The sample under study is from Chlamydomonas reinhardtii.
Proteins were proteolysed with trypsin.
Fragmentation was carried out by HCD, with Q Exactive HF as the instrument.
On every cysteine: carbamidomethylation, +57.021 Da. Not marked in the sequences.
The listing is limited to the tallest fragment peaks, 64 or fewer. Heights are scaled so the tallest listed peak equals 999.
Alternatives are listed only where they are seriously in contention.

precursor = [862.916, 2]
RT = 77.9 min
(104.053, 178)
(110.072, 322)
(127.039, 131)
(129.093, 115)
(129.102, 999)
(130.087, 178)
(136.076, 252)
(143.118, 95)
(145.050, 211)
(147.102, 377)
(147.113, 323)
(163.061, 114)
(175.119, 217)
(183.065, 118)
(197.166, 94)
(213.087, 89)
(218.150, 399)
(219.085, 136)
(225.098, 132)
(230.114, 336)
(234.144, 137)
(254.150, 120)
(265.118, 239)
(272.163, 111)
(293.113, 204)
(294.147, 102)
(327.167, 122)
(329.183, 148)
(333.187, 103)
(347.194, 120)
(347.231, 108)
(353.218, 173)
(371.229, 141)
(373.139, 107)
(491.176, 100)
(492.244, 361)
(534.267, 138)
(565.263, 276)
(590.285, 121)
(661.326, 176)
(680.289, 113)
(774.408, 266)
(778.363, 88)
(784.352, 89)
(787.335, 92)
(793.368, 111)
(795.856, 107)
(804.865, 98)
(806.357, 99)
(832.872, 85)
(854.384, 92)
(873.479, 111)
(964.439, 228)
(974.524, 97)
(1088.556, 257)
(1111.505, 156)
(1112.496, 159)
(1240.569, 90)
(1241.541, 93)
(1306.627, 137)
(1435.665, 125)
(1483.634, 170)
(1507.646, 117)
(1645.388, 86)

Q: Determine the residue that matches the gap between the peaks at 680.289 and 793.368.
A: A residue mass of 113.084, that of leucine or isoleucine (L/I), matches the observed gap of 113.079.

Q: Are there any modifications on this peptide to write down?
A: None.

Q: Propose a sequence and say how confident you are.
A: KLENEFGNLDSMEAK
Probability correct: 99%

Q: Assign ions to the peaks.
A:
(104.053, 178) imm(M)
(110.072, 322) none
(127.039, 131) none
(129.093, 115) none
(129.102, 999) y1-H2O
(130.087, 178) y1-NH3
(136.076, 252) none
(143.118, 95) none
(145.050, 211) none
(147.102, 377) none
(147.113, 323) y1
(163.061, 114) none
(175.119, 217) none
(183.065, 118) none
(197.166, 94) none
(213.087, 89) none
(218.150, 399) y2
(219.085, 136) none
(225.098, 132) none
(230.114, 336) none
(234.144, 137) none
(254.150, 120) none
(265.118, 239) none
(272.163, 111) none
(293.113, 204) none
(294.147, 102) none
(327.167, 122) none
(329.183, 148) y3-H2O
(333.187, 103) none
(347.194, 120) y3
(347.231, 108) none
(353.218, 173) b3-H2O
(371.229, 141) b3
(373.139, 107) none
(491.176, 100) none
(492.244, 361) none
(534.267, 138) none
(565.263, 276) y5
(590.285, 121) none
(661.326, 176) none
(680.289, 113) y6
(774.408, 266) none
(778.363, 88) none
(784.352, 89) none
(787.335, 92) none
(793.368, 111) y7
(795.856, 107) none
(804.865, 98) none
(806.357, 99) none
(832.872, 85) none
(854.384, 92) precursor-NH3++
(873.479, 111) none
(964.439, 228) y9
(974.524, 97) none
(1088.556, 257) none
(1111.505, 156) y10
(1112.496, 159) none
(1240.569, 90) y11
(1241.541, 93) none
(1306.627, 137) none
(1435.665, 125) none
(1483.634, 170) y13
(1507.646, 117) b13
(1645.388, 86) none

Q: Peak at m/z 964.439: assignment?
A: m/z 964.439 corresponds to y9, i.e. the last 9 residues (GNLDSMEAK), charge 1+.

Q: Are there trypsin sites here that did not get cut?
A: Yes: after K1 (1 in all).

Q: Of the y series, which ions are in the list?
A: y1, y2, y3, y5, y6, y7, y9, y10, y11 and y13.